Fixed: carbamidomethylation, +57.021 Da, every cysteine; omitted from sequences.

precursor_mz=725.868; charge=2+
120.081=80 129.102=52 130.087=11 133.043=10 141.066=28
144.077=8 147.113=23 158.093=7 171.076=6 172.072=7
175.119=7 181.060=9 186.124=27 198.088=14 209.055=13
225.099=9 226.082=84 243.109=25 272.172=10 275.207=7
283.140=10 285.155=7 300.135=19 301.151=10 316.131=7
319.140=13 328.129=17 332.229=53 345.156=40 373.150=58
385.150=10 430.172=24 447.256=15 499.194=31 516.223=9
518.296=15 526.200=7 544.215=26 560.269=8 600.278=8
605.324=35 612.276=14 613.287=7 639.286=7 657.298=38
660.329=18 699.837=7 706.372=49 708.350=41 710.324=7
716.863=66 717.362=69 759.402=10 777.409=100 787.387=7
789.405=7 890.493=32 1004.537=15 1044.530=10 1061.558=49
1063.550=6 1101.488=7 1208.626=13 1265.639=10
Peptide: no reliable match

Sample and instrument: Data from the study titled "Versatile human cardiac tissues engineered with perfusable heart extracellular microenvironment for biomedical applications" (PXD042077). In terms of species, the sample is from Sus scrofa domesticus. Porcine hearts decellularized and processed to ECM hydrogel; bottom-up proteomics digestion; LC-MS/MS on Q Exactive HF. The sample: material: decellularized heart extracellular matrix hydrogel. The digestion used trypsin. Acquisition: HCD on Q Exactive HF.